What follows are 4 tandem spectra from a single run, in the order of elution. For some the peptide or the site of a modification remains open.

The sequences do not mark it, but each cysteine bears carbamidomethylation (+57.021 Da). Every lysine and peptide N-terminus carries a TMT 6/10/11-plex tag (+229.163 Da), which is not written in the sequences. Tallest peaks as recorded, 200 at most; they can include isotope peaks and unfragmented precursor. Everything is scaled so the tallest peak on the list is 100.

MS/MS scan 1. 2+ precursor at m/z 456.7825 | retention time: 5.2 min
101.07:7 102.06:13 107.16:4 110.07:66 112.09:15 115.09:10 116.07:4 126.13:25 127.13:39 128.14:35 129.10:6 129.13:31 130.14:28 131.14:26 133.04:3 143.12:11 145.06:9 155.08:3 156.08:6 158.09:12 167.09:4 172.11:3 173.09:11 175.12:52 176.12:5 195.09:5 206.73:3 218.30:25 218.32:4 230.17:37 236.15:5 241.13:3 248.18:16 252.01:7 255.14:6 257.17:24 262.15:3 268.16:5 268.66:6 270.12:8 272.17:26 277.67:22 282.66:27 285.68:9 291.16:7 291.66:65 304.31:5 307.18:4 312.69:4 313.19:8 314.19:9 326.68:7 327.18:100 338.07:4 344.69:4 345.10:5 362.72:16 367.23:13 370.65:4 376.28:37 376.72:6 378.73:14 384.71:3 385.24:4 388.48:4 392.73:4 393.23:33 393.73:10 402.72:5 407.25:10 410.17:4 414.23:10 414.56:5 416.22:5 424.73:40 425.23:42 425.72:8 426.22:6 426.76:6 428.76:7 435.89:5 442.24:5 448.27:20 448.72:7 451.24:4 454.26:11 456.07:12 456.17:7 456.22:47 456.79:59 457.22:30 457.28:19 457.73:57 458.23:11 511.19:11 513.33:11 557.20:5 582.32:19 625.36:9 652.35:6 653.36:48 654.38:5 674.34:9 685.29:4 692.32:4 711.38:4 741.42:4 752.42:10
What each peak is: no assignments
Top candidate: unassigned
Measured neutral mass: 911.550 Da

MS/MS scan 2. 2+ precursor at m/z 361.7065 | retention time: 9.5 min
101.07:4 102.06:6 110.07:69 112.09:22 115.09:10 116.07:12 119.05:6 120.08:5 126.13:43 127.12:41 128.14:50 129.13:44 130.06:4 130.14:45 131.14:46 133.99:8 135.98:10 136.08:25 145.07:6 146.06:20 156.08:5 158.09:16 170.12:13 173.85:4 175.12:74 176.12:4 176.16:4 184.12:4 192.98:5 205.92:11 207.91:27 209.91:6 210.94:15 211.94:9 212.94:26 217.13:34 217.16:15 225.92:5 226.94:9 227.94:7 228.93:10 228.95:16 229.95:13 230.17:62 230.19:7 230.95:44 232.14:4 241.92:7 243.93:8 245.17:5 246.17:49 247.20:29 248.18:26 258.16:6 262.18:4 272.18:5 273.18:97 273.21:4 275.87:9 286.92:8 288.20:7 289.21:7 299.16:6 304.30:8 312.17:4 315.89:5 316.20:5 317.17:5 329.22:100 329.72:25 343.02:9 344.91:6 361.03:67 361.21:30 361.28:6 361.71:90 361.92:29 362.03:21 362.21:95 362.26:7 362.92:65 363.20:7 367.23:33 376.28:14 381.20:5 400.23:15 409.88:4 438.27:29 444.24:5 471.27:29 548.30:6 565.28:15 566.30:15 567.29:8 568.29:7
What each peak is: no assignments
Top candidate: no confident match
Measured neutral mass: 721.398 Da

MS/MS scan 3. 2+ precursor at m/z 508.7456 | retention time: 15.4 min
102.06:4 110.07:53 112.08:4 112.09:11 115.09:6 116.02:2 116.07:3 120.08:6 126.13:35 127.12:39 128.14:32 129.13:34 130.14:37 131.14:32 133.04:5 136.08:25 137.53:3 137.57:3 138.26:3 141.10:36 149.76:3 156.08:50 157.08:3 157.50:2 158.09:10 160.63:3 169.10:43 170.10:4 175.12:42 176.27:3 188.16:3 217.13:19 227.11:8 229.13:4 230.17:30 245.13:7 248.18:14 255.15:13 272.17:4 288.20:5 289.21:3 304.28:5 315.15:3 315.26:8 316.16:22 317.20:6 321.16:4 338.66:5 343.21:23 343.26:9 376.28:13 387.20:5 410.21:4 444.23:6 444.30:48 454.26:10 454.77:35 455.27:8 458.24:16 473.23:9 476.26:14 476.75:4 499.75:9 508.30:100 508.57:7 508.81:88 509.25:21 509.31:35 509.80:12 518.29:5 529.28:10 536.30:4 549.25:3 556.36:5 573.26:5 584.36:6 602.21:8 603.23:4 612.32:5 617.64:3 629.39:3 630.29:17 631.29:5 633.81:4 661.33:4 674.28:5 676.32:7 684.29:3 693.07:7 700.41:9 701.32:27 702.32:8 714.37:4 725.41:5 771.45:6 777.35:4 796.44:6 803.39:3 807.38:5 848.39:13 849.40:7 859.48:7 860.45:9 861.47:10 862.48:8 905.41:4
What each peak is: no assignments
Top candidate: unidentified
Measured neutral mass: 1015.477 Da

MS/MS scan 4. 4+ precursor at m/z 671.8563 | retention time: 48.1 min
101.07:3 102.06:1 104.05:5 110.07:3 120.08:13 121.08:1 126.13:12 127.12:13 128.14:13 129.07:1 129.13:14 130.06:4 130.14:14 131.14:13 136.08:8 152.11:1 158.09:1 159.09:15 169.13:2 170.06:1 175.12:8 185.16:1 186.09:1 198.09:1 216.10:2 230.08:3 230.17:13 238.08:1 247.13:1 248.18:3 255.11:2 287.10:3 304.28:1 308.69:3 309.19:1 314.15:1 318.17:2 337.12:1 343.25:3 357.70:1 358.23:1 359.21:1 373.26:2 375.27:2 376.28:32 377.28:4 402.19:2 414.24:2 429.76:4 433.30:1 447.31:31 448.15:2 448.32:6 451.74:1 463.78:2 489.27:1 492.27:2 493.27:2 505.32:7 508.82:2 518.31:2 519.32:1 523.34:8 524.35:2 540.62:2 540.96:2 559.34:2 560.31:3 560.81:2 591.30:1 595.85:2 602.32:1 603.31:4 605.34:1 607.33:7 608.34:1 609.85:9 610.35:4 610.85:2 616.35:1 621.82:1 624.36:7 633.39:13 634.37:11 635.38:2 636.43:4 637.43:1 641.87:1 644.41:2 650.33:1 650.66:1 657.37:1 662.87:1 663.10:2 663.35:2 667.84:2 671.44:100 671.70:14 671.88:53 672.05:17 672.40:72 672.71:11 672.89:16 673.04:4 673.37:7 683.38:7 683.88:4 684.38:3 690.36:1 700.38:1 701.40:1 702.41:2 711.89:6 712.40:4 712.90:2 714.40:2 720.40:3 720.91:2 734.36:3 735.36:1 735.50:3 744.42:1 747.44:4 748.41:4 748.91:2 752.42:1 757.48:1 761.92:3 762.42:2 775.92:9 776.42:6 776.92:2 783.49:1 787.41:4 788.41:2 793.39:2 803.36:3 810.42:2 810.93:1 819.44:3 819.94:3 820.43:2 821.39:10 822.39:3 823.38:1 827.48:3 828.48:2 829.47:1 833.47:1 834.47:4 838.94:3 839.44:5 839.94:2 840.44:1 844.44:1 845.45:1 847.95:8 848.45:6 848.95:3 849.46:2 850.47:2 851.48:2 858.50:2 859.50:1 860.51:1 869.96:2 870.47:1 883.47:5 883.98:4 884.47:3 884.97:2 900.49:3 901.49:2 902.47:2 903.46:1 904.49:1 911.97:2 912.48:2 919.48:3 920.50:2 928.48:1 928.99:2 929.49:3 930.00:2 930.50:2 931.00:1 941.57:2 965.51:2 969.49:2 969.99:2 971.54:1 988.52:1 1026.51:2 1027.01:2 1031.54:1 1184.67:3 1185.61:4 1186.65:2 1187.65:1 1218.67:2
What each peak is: no assignments
Top candidate: unidentified
Measured neutral mass: 2683.396 Da

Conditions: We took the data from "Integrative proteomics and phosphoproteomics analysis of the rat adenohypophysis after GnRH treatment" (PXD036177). Species of origin: Rattus norvegicus. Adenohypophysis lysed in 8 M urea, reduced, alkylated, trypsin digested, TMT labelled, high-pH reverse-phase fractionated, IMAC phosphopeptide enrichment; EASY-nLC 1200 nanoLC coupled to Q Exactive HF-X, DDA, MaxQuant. Sample details: material: adenohypophysis; multiplexed conditions: negative control and GnRH (gonadorelin) treated. Digested with trypsin. Fragmented using HCD.